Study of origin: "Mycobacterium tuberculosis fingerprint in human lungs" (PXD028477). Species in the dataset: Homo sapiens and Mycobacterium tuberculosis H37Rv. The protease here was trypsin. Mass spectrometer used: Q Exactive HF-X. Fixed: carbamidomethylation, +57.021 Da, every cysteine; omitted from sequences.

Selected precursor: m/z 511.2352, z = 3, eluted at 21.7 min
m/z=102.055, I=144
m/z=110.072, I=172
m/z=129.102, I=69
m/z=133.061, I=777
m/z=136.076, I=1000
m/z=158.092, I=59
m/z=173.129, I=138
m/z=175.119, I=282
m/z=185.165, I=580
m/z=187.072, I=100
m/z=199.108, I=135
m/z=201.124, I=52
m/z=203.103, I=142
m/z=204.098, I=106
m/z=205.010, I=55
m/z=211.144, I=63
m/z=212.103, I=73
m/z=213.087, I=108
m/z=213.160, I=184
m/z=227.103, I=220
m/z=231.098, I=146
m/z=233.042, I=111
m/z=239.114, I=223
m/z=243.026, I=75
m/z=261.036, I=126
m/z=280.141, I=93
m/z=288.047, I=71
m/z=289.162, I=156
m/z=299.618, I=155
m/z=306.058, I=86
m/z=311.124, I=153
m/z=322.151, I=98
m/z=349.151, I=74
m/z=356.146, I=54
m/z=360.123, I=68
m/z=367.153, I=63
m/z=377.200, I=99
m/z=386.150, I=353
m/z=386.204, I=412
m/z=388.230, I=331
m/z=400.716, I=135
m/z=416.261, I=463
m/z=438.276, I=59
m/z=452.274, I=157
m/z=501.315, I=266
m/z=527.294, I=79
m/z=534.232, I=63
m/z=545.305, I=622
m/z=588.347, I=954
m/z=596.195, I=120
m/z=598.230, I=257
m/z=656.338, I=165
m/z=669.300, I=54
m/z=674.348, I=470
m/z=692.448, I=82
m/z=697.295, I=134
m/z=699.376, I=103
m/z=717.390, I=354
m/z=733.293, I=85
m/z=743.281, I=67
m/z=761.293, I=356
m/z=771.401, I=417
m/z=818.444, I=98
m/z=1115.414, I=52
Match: THM(+15.99)PDYPEEGALR
Conf.: near certain, 99%
Alternatives: -
Molecular formula: C65H98N18O23S; Calculated monoisotopic mass: 1530.6773 Da; Precursor error: +4.2 ppm; Share of listed intensity explained: 52%; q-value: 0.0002; From protein: Putative thiosulfate sulfurtransferase SseA (sseA, P9WHF7); Location: 188-200; Taxon: Mycobacterium tuberculosis; Measured neutral mass: 1530.684 Da; Residues whose order the peaks leave open: T1-H2, P4-D5, G10-L12
Fragment assignments: {"136.076": "imm. Y", "545.305": "y5+", "674.348": "y6+", "416.261": "y4+", "771.401": "y7+", "386.204": "y7++", "761.293": "b6+", "386.150": "b3+", "175.119": "y1+", "598.230": "b5+", "239.114": "b2+", "227.103": "int PE", "110.072": "imm. H", "656.338": "y6-H2O+", "299.618": "b5++", "102.055": "imm. E", "199.108": "int PE-CO", "697.295": "b6-CH4SO+", "213.087": "int PD", "187.072": "int EG", "377.200": "y7-H2O++", "322.151": "b3-CH4SO+", "527.294": "y5-H2O+", "360.123": "int M(+15.99)PD", "743.281": "b6-H2O+", "534.232": "b5-CH4SO+", "158.092": "y1-NH3+", "356.146": "int PEE"}